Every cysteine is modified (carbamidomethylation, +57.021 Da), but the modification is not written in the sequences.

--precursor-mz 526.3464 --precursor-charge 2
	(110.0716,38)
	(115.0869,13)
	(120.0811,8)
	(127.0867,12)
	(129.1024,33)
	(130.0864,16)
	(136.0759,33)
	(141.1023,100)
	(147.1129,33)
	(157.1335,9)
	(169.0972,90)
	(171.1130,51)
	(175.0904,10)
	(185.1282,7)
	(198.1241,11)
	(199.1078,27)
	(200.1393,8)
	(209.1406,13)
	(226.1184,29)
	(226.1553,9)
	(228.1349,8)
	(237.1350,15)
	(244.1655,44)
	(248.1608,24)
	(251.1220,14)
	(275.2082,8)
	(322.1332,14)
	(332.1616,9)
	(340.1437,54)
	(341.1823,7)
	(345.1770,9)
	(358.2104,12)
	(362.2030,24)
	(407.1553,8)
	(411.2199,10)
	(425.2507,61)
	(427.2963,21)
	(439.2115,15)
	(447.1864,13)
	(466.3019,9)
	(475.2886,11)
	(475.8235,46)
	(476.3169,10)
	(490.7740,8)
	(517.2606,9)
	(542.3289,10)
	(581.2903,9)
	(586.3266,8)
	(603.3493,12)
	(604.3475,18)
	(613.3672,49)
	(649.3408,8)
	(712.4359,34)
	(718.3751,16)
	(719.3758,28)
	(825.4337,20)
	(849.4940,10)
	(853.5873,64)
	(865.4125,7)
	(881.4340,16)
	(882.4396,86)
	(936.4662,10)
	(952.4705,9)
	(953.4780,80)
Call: TPPAAILLKK
Certainty: 90%
Modified residues: none; Chemical formula: C50H90N12O12; Calculated mass: 1050.6801 Da; Precursor error: -1.8 ppm; Matched intensity: 20%; Bonds covered: 4 of 9; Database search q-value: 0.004; Protein match: Large ribosomal subunit protein uL11 (rplK, A0A3S6QMM6); Observed mass: 1050.678 Da; Order taken from the database: P3-L8
Peak assignments:
129.1024: y1-18
130.0864: y1-17
147.1129: y1
171.1130: a2
199.1078: b2
275.2082: y2
427.2963: y8(2+)
475.8235: y9(2+)
853.5873: y8

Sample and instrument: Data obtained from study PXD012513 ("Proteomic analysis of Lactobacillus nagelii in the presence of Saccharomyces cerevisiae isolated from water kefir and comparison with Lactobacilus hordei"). Experimental condition: organism: Liquorilactobacillus hordei; strain: TMW 1.1822; material: whole culture cells; treatment: none (single culture); time: 10 hour; medium: water kefir medium. Digestion of the proteins employed trypsin. MS/MS on Q Exactive HF, fragmentation by HCD.